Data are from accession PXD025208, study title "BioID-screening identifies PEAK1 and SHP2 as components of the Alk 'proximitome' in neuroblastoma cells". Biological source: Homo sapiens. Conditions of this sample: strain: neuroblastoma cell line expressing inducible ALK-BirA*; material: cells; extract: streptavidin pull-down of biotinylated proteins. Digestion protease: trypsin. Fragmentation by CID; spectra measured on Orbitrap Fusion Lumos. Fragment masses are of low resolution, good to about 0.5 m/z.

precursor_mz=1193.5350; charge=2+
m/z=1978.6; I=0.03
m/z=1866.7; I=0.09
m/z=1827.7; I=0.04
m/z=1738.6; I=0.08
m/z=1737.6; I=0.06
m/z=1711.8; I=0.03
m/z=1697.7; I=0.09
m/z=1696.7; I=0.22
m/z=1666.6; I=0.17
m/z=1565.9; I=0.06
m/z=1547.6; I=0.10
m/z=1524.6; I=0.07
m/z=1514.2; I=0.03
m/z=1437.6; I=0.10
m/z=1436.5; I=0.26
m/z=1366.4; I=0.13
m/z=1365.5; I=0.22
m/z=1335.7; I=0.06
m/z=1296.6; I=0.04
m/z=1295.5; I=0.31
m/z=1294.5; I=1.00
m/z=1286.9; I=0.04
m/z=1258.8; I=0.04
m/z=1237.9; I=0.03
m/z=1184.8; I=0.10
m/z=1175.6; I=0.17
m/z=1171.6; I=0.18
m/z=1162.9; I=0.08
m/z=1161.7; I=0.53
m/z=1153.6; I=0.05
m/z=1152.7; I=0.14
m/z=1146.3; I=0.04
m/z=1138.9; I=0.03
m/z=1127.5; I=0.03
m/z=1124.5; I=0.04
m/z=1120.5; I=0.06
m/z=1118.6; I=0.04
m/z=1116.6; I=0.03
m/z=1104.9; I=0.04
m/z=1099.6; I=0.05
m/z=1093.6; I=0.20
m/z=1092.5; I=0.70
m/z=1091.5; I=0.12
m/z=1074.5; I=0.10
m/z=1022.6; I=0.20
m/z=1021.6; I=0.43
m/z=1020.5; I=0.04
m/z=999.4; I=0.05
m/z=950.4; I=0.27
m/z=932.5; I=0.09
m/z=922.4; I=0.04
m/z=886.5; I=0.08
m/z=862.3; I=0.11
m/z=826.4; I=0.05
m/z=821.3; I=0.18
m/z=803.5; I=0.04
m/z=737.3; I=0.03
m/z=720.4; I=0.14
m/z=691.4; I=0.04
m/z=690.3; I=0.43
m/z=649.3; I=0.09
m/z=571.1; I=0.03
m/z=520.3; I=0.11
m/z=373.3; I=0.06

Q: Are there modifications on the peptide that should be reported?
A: Yes, record a TMTpro tag on the N-terminus and methylthio (MMTS) blocking on C11.

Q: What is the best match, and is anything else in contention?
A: [TMTpro]-SQEATEAAPSC[Methylthio]VGDMADTPR
Probability: 99%
Not ruled out: none found

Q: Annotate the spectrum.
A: [(373.3, "y3"), (690.3, "y6"), (862.3, "y8"), (1294.5, "y12"), (1365.5, "y13"), (1436.5, "y14"), (1666.6, "y16"), (1737.6, "y17"), (1866.7, "y18"), (520.3, "b2"), (649.3, "b3"), (720.4, "b4"), (821.3, "b5"), (950.4, "b6"), (1021.6, "b7"), (1092.5, "b8"), (1524.6, "b12"), (1696.7, "b14"), (1827.7, "b15"), (1547.6, "y15-H2O"), (803.5, "b5-H2O"), (932.5, "b6-H2O"), (1074.5, "b8-H2O"), (1171.6, "b9-H2O"), (1258.8, "b10-H2O"), (922.4, "a6"), (1161.7, "a9"), (1184.8, "precursor-H2O++"), (691.4, "y6 13C"), (1022.6, "b7 13C"), (1093.6, "b8 13C"), (1295.5, "y12 13C"), (1366.4, "y13 13C"), (1437.6, "y14 13C"), (1697.7, "b14 13C"), (1738.6, "y17 13C")]

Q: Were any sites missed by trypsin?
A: No missed cleavages.

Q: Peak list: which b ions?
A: b2, b3, b4, b5, b6, b7, b8, b12, b14 and b15.